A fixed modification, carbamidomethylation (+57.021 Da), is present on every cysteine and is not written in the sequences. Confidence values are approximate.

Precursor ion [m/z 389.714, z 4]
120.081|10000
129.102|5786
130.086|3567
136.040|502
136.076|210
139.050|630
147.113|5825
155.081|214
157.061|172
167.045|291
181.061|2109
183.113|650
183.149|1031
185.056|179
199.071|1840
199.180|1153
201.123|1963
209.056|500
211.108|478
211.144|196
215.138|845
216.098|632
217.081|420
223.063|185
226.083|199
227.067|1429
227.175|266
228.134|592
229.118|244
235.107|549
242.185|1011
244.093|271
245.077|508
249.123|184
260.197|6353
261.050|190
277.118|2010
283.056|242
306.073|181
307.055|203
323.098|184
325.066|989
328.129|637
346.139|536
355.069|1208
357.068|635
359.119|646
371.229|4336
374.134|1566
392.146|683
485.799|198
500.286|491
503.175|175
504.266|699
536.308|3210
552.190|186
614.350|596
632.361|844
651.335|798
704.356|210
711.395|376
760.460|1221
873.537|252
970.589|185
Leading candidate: NEDLNPLKKDEIK (0.99)
PTMs: none
Calculated monoisotopic mass: 1554.8253 Da
Intensity explained: 46%
Protein: Small ribosomal subunit protein bS1 (rpsA, P56008)
Organism: Helicobacter pylori
Precursor neutral mass: 1554.827 Da
Identified fragments: 147.113 -> y1, 260.197 -> y2, 504.266 -> y4, 632.361 -> y5, 760.460 -> y6, 873.537 -> y7, 970.589 -> y8, 485.799 -> y8++, 244.093 -> b2, 359.119 -> b3, 129.102 -> y1-H2O, 130.086 -> y1-NH3, 242.185 -> y2-H2O, 371.229 -> y3-H2O, 614.350 -> y5-H2O, 226.083 -> b2-H2O, 227.067 -> b2-NH3, 216.098 -> a2

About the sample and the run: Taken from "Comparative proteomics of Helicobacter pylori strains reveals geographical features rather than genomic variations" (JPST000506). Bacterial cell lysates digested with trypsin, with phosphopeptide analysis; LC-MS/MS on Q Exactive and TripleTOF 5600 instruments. Sample details: organism: Helicobacter pylori. Proteins were cut into peptides with trypsin.